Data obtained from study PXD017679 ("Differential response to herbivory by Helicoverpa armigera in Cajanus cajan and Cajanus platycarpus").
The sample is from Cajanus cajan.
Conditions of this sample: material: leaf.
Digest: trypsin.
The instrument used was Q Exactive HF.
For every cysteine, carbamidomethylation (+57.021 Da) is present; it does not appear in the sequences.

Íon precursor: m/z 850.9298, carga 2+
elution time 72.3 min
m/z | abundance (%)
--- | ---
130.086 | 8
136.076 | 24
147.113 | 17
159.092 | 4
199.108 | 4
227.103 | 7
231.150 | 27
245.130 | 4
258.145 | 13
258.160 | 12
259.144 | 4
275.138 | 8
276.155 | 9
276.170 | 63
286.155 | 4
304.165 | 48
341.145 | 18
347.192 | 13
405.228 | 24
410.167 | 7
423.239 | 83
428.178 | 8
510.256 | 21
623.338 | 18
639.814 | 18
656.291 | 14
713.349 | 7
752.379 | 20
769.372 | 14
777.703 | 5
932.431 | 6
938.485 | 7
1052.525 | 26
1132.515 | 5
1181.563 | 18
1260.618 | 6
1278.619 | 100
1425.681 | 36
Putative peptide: FKFPENSVELYAEK (confident)
Modified residues: none
Error: -0.4 ppm
Share of listed intensity explained: 78%
Bond coverage: 11 of 13
Observed mass: 1699.845 Da
Labelled peaks:
1278.619	y11
423.239	b3
276.170	b2
1052.525	y9
405.228	b3-H2O
136.076	imm Y
510.256	y4
752.379	y6
639.814	y11^2
341.145	internal PEN
623.338	y5
1181.563	y10
147.113	y1
656.291	internal PENSVE
347.192	y3
258.145	y2-H2O
258.160	b2-H2O
276.155	y2
428.178	internal PENS
130.086	y1-NH3
227.103	internal PE
713.349	b12^2
938.485	y8
1260.618	y11-H2O
199.108	internal PE-CO
259.144	b2-NH3
245.130	internal FP